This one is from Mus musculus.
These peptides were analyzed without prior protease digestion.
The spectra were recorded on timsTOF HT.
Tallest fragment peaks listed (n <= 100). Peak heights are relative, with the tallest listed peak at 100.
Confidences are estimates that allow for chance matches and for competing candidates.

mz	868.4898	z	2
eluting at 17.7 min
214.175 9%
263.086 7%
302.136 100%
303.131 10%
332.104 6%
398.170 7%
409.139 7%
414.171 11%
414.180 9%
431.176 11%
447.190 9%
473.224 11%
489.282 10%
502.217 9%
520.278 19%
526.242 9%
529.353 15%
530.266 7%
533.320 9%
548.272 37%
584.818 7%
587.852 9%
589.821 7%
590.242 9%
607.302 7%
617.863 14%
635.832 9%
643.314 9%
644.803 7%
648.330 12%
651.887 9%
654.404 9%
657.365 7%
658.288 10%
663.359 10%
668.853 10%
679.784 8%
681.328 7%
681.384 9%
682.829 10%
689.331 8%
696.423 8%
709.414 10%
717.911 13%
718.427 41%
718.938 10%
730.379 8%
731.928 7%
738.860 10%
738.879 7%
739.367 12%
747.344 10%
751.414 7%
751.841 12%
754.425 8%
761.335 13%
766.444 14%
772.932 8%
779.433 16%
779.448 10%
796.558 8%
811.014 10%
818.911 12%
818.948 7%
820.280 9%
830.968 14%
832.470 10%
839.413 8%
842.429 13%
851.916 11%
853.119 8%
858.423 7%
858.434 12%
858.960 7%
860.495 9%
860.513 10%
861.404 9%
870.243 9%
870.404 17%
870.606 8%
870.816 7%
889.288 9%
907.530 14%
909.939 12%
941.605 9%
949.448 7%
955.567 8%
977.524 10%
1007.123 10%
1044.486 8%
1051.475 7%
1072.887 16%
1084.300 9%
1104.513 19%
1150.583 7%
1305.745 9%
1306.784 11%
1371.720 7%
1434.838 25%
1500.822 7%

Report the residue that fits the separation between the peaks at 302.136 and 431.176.
The gap equals 129.040 and corresponds to glutamate (E), which has a residue mass of 129.043.

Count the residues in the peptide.
A total of 16 residues.

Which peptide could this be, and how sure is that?
VHKDTVVKSVIVEPEG [confident, 99%]

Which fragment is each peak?
302.136 → y3
431.176 → y4
1371.720 → y13
818.948 → y15(2+)
779.448 → b7
907.530 → b8
1434.838 → b13
717.911 → b13(2+)
766.444 → b14(2+)
830.968 → b15(2+)
520.278 → y10-NH3(2+)
977.524 → b9-NH3
489.282 → b9-NH3(2+)
709.414 → b13-NH3(2+)